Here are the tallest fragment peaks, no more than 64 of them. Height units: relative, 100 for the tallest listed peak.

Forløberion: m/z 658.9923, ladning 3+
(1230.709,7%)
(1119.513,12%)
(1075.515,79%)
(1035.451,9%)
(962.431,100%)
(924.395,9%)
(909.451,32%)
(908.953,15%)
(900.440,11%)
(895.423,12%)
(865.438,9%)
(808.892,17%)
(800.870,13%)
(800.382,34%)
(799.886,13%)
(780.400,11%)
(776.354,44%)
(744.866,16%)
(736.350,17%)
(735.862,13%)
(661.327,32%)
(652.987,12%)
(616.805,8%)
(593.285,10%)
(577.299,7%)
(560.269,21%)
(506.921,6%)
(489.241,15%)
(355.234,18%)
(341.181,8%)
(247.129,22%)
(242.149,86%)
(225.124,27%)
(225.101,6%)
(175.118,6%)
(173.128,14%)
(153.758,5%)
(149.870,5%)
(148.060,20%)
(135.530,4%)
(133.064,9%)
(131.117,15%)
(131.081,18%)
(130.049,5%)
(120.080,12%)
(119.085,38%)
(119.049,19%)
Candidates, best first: {"SASLQQQISHDSGAATFAR": "confident, 99%"}
Formula: C82H131N27O30
Monoisotopic mass: 1973.9555 Da
Error: -0.2 ppm
Bonds covered: 9 of 18
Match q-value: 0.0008
Observed mass: 1973.955 Da
Residues the ladder does not order: S1-A2, S9-H10, S12-A18
Matched peaks:
800.382,y15-NH3++
909.451,y17++ isotope
560.269,y11++
131.081,a2
736.350,y14-NH3++
808.892,y15++
744.866,y14++
908.953,y17++
799.886,y15-H2O++
735.862,y14-H2O++
895.423,y9
120.080,immonium F
652.987,parent-H2O+++
1119.513,y11
900.440,y17-NH3++
780.400,y8
865.438,y16++
341.181,b4-H2O
616.805,y12++
175.118,y1
Apparently also in the isolation window: LQIWDTAGQER (2+), giving b2 242.149, b3 355.234, y4 489.241, y6 661.327, y7 776.354, y8 962.431, y9 1075.515

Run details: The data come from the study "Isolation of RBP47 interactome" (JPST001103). Organism of origin: Arabidopsis thaliana. The sample: material: leaf; extract: anti-GFP immunoprecipitate, on-bead tryptic digest. The enzyme used for digestion was trypsin. Mass spectrometer used: LTQ Orbitrap.